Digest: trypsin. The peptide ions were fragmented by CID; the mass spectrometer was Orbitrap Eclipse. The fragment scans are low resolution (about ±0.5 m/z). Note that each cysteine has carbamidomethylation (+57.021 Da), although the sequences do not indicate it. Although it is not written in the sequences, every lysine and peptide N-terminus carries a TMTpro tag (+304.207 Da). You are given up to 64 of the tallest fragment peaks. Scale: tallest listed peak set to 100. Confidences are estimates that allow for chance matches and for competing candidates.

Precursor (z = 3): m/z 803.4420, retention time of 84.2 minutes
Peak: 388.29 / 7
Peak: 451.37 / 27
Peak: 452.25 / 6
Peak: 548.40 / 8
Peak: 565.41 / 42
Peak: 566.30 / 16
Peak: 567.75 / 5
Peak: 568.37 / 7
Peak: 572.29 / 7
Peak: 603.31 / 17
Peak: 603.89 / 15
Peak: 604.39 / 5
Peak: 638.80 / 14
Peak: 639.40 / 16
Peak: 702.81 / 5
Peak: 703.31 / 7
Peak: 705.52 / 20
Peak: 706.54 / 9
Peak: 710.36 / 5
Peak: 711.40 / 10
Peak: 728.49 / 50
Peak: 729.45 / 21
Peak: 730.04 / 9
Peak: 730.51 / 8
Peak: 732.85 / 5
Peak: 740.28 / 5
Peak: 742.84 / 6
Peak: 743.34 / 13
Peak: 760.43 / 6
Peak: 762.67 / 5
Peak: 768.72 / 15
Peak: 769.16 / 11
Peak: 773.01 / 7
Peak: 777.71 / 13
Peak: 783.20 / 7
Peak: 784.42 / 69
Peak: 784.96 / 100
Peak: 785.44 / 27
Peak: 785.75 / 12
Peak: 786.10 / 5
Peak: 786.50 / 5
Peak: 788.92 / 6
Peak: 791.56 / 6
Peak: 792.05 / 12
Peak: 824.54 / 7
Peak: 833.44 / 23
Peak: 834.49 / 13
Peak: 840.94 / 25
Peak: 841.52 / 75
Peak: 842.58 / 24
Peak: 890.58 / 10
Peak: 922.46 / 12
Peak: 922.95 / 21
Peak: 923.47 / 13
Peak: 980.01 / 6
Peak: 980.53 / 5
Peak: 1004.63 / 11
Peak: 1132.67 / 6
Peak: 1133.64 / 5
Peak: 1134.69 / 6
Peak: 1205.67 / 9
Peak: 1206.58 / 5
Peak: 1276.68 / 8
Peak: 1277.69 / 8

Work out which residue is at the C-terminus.
Lysine (K).

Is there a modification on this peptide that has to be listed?
No, there is none to report.

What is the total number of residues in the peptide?
The peptide has 16 residues.

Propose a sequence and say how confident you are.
{"TDAIQGPFAAQYLYNK": "high"}

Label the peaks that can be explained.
{"y1": 451.37, "y1 M+1": 452.25, "y2-NH3": 548.40, "y2": 565.41, "y2 M+1": 566.30, "b8++": 567.75, "b9++": 603.31, "b10++": 638.80, "b4": 705.52, "b4 M+1": 706.54, "y3-H2O": 710.36, "y9++ or y3-NH3": 711.40, "y3": 728.49, "y3 M+1": 729.45, "b12++": 784.42, "y4-NH3": 824.54, "b5": 833.44, "b5 M+1": 834.49, "b13++": 840.94, "y4": 841.52, "y4 M+1": 842.58, "b6": 890.58, "b14++": 922.95, "y5": 1004.63, "y6": 1132.67, "y6 M+1": 1133.64, "b8": 1134.69, "b9": 1205.67, "b9 M+1": 1206.58, "b10": 1276.68, "b10 M+1": 1277.69}

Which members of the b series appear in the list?
b4, b5, b6, b8, b9, b10, b12, b13 and b14.

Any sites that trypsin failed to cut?
Count: 0.

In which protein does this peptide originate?
Branched-chain amino acid ABC transporter, amino acid-binding protein (KY5_1964, A0A291Q5U5), residues 169 to 184.